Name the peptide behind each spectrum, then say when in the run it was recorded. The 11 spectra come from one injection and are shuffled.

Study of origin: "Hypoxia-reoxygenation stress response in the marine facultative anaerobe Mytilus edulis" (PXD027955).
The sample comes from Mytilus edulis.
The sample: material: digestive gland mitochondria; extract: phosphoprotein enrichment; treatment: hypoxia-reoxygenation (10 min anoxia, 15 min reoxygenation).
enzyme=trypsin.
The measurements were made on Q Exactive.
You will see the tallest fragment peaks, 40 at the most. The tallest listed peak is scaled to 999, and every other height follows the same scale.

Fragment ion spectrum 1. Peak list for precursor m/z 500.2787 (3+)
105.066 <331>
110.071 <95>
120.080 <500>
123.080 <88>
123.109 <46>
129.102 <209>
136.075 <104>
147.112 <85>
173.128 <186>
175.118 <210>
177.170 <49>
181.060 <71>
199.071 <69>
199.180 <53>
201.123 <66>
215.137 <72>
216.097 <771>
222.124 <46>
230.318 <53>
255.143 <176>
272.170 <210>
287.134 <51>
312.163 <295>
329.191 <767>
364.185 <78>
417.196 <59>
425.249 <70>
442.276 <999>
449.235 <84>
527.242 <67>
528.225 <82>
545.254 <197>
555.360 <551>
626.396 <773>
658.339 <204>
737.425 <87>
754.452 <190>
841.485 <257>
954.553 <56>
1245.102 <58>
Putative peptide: SQITDISQALLGPR (confidence 99%)
Marked peaks:
int(IS-CO) 173.128
y1 175.118
b2-NH3 199.071
int(IS) 201.123
int(IT) 215.137
b2 216.097
y2-NH3 255.143
y2 272.170
int(SQA) 287.134
y3-NH3 312.163
y3 329.191
int(TDIS) 417.196
y4-NH3 425.249
y4 442.276
b5-H2O 527.242
b5-NH3 528.225
b5 545.254
y5 555.360
y6 626.396
b6 658.339
y7-NH3 737.425
y7 754.452
y8 841.485
RT: 121.5 min

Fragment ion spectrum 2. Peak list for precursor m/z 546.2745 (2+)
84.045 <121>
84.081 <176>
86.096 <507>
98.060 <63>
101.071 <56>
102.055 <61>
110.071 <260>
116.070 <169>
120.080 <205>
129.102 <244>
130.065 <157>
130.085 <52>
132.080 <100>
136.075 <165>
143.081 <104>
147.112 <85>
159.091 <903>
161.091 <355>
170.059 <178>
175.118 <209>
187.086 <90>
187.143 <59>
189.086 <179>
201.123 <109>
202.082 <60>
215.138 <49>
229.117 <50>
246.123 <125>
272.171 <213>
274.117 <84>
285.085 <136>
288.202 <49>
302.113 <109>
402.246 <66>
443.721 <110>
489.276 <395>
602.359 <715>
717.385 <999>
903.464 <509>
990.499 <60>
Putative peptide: TSWDLSNIR (confidence 99%)
Marked peaks:
L/I immonium 86.096
W immonium 159.091
a2 161.091
y1 175.118
b2 189.086
int(LS) 201.123
int(SN) 202.082
int(DL) 229.117
int(SW-CO) 246.123
int(SW) 274.117
y2 288.202
int(WD) 302.113
y3 402.246
y7-NH3 2+ 443.721
y4 489.276
y5 602.359
y6 717.385
y7 903.464
y8 990.499
RT: 84.7 min

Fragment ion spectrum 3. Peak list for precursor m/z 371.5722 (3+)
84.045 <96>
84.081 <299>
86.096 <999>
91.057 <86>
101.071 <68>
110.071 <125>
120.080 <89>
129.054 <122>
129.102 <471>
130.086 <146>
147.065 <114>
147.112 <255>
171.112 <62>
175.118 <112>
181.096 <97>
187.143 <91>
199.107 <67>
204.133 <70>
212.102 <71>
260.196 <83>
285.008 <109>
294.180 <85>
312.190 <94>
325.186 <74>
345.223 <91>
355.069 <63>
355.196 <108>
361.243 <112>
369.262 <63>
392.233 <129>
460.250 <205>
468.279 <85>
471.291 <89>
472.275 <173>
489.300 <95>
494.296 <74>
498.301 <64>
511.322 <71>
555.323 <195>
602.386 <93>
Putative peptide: AKPTLLQTIK (confidence 99%)
Marked peaks:
Q-NH3 immonium 84.045
K-NH3 immonium 84.081
L/I immonium 86.096
Q immonium 101.071
y1-H2O 129.102
y1-NH3 130.086
y1 147.112
y2 260.196
int(PTL-H2O) 294.180
int(PTL) 312.190
y3 361.243
y4-H2O 471.291
y4-NH3 472.275
y4 489.300
b5-NH3 494.296
b5 511.322
y5 602.386
RT: 42.3 min

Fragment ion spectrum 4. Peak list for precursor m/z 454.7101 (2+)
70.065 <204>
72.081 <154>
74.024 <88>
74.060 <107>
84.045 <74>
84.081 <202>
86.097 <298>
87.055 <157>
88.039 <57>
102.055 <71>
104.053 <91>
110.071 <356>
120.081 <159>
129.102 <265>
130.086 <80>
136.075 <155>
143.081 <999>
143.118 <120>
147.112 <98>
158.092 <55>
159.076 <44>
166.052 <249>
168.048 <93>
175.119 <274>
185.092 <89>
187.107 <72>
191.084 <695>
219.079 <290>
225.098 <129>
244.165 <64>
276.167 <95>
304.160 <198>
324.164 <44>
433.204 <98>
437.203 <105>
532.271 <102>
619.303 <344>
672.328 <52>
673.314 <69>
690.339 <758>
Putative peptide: SMASVEER (confidence 99%)
Marked peaks:
V immonium 72.081
E-H2O immonium 84.045
E immonium 102.055
M immonium 104.053
y1-NH3 158.092
int(AS) 159.076
y1 175.119
int(SV) 187.107
a2 191.084
b2 219.079
y2 304.160
y3 433.204
y4 532.271
y5 619.303
y6-H2O 672.328
y6-NH3 673.314
y6 690.339
RT: 22.3 min

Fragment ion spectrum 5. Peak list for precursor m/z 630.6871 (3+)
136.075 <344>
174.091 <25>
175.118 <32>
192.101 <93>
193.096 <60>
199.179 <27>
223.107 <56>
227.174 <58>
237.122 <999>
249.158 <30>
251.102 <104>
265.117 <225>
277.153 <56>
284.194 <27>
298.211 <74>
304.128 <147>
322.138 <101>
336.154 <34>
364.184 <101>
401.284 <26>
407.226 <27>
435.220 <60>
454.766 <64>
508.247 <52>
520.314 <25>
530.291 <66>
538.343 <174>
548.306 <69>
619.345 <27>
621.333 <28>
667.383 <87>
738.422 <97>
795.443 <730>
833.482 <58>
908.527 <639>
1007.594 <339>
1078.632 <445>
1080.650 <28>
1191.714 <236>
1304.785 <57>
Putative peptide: TYASYLLAVLGAEHLLR (confidence 99%)
Marked peaks:
Y immonium 136.075
y1 175.118
int(LL-CO) 199.179
int(SY-CO) 223.107
int(LL) 227.174
a2 237.122
int(YL-CO) 249.158
int(SY) 251.102
b2 265.117
int(YL) 277.153
int(LAV) 284.194
int(LLA) 298.211
int(YAS-H2O) 304.128
int(YAS) 322.138
b3 336.154
int(SYL) 364.184
y3 401.284
int(ASYL) 435.220
y8 2+ 454.766
y4 538.343
y5 667.383
y6 738.422
y7 795.443
y8 908.527
y9 1007.594
y10 1078.632
y11 1191.714
RT: 144.6 min

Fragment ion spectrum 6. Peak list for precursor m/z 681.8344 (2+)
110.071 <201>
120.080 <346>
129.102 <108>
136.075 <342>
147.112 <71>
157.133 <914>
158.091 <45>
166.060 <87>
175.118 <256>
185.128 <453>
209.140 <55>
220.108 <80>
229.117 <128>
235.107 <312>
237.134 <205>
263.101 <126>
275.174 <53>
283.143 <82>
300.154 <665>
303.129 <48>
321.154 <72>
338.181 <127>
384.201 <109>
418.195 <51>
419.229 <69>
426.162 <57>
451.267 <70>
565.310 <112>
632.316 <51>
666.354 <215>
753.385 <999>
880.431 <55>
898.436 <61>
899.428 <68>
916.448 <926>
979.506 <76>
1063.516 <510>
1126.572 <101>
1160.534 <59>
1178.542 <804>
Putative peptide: ALDFYSTNLYR (confidence 99%)
Marked peaks:
F immonium 120.080
Y immonium 136.075
a2 157.133
y1-NH3 158.091
y1 175.118
b2 185.128
int(LD) 229.117
int(DF-CO) 235.107
int(DF) 263.101
b3 300.154
int(STN) 303.129
y2-NH3 321.154
y2 338.181
int(DFY) 426.162
y3 451.267
y4 565.310
y5 666.354
y6 753.385
y7-H2O 898.436
y7-NH3 899.428
y7 916.448
y8 1063.516
y9-H2O 1160.534
y9 1178.542
RT: 97.0 min

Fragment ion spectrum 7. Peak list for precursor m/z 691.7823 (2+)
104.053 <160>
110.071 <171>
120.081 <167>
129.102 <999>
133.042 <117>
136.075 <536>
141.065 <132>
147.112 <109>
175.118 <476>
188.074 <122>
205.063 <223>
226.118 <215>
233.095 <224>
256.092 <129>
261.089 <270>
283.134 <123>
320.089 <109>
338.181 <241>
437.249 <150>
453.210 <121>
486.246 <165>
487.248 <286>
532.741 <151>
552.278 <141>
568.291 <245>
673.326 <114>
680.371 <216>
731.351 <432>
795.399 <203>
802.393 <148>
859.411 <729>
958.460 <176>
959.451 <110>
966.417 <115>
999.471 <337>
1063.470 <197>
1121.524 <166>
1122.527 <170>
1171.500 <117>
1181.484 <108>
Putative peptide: M[+15.9949]GDGM[+15.9949]GAYMVYR (confidence 99%)
Marked peaks:
M immonium 104.053
Y immonium 136.075
b2-CH4SO 141.065
y1 175.118
b2 205.063
b3-CH4SO 256.092
b3 320.089
y2 338.181
y3 437.249
y4 568.291
y5 731.351
y6 802.393
y7 859.411
y9-CH4SO 999.471
y9 1063.470
RT: 59.3 min

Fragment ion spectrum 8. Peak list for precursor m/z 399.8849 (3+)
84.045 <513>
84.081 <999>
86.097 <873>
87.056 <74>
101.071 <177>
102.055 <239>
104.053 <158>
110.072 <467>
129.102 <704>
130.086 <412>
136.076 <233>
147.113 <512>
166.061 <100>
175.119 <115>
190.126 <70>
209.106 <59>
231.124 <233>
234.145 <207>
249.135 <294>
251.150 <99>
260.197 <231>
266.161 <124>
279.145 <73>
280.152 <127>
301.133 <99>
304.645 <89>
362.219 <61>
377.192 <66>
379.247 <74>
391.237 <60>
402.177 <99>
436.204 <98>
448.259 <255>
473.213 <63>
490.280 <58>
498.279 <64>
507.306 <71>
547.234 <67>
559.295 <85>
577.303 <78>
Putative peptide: KHLQNEGMIK (confidence 99%)
Marked peaks:
E-H2O immonium 84.045
K-NH3 immonium 84.081
L/I immonium 86.097
N immonium 87.056
Q immonium 101.071
E immonium 102.055
M immonium 104.053
H immonium 110.072
y1-H2O 129.102
y1-NH3 130.086
y1 147.113
b3 2+ 190.126
b2-NH3 249.135
int(HL) 251.150
y2 260.197
b2 266.161
y5-H2O 2+ 280.152
b3-NH3 362.219
b3 379.247
y3 391.237
y4 448.259
b4-NH3 490.280
b4 507.306
y5-H2O 559.295
y5 577.303
RT: 12.0 min

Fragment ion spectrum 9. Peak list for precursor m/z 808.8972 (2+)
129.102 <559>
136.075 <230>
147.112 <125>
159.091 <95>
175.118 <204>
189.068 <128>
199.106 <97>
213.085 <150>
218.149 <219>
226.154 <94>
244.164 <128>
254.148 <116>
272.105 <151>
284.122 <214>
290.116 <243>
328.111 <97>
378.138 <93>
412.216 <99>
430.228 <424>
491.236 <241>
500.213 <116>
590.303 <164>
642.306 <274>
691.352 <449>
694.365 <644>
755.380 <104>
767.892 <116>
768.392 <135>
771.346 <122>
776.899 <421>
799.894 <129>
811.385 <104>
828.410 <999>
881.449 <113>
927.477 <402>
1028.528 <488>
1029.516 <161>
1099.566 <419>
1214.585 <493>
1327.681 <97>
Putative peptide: MGTLDATVHTVMANR (confidence 99%)
Marked peaks:
y1 175.118
b2 189.068
b3-H2O 272.105
b3 290.116
y4 491.236
b5-H2O 500.213
y5 590.303
y6 691.352
parent-H2O 2+ 799.894
y7-NH3 811.385
y7 828.410
y8 927.477
y9 1028.528
y10 1099.566
y11 1214.585
y12 1327.681
RT: 82.2 min

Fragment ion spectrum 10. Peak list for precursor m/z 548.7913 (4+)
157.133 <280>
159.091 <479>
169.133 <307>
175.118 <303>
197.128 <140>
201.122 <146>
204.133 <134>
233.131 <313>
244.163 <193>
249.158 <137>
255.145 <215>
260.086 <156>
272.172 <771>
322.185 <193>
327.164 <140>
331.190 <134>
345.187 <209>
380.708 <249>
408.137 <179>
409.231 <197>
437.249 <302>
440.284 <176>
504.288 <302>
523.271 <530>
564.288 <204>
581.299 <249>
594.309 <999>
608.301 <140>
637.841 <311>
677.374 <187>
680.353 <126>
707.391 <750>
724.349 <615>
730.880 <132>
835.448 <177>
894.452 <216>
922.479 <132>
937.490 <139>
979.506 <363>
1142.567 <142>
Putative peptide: M[+15.9949]LINQHALLYGSQLANHPR (confidence 99%)
Marked peaks:
y1 175.118
b2-CH4SO 197.128
a2 233.131
y2-NH3 255.145
y2 272.172
int(HAL) 322.185
y3 409.231
y4 523.271
y5 594.309
y6 707.391
y7 835.448
y8 922.479
b8 937.490
y9 979.506
y10 1142.567
RT: 69.1 min

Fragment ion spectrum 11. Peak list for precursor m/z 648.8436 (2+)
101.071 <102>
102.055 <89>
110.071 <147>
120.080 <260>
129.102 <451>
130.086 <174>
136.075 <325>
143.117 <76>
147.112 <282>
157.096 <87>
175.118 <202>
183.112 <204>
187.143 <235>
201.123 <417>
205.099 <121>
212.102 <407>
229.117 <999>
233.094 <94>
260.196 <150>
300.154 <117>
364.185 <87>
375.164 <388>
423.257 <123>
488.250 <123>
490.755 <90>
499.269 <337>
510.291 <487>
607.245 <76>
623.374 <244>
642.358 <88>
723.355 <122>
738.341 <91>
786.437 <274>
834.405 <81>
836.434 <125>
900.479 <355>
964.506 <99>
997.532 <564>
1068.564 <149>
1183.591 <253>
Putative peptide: IDAPNYISYLK (confidence 99%)
Marked peaks:
y1-H2O 129.102
y1-NH3 130.086
Y immonium 136.075
y1 147.112
a2 201.123
int(PN) 212.102
b2 229.117
y2 260.196
b3 300.154
int(YIS) 364.185
int(PNY) 375.164
y3 423.257
int(PNYI) 488.250
y8-NH3 2+ 490.755
y8 2+ 499.269
y4 510.291
y5 623.374
int(PNYISY) 738.341
y6 786.437
y7 900.479
y8 997.532
y9 1068.564
y10 1183.591
RT: 98.7 min